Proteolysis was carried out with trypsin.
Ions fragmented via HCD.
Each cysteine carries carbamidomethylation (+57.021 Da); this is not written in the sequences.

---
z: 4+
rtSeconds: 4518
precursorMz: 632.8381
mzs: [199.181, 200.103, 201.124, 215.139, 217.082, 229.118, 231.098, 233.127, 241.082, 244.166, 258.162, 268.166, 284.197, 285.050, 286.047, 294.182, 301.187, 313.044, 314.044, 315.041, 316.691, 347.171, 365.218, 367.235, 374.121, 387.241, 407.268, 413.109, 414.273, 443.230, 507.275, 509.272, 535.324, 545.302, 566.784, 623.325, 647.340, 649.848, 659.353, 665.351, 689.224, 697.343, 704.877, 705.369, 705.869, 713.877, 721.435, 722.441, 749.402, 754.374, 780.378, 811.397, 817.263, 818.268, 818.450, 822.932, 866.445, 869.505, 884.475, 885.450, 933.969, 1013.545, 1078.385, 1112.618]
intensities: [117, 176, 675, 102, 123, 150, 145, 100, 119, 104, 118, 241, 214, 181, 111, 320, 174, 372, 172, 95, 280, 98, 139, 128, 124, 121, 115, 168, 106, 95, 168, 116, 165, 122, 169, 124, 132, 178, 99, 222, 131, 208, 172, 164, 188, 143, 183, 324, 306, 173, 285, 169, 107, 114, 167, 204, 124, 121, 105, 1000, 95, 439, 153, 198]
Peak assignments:
y2 244.17
int LGP 268.17
b3 284.20
y3 301.19
int QFA 347.17
y4 414.27
y8(2+) 443.23
y9(2+) 507.28
y5 545.30
y11(2+) 649.85
y6 659.35
y12-18(2+) 704.88
y12-17(2+) 705.37
y12-17(2+) isotope 705.87
y12(2+) 713.88
y13(2+) 749.40
y14(2+) 822.93
b8 884.48
y8 885.45
y9 1013.55
y10 1112.62
Best hit: LGILTEEQFAQWVKPENMLGPK, 0.99
Mods: none
Chemical formula: C116H182N28O33S
Theoretical neutral mass: 2527.3145 Da
Error: +3.5 ppm
Share of listed intensity explained: 38%
Backbone bonds with an ion: 13 of 21
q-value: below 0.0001